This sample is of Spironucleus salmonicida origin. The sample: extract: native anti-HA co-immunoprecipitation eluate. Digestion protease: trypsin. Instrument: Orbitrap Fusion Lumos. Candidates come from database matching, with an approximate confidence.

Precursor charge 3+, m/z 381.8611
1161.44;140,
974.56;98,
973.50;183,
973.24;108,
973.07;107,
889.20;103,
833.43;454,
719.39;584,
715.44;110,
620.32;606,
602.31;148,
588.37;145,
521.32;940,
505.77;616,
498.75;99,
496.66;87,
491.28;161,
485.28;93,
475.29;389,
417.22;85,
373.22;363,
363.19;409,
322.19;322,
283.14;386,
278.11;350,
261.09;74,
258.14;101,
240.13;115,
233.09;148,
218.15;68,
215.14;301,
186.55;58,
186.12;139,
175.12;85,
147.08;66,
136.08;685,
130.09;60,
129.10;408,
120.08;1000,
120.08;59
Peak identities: 120.08 = immonium F, 129.10 = y1-H2O, 130.09 = y1-NH3, 136.08 = immonium Y, 258.14 = y2-H2O, 278.11 = int. YN, 283.14 = a2, 363.19 = y3, 417.22 = y7 2+, 491.28 = y4, 498.75 = y8 2+, 602.31 = y5-H2O, 620.32 = y5, 719.39 = y6, 833.43 = y7
First choice: FYNVEKSEK
Confidence: 0.99
Other candidates: -
PTMs: none | Molecular formula: C52H78N12O17 | Precursor error: +0.6 ppm | Share of listed intensity explained: 53% | Bonds covered: 6 of 8 | Organism: Spironucleus salmonicida | Precursor neutral mass: 1142.561 Da | Order taken from the database: S7-K9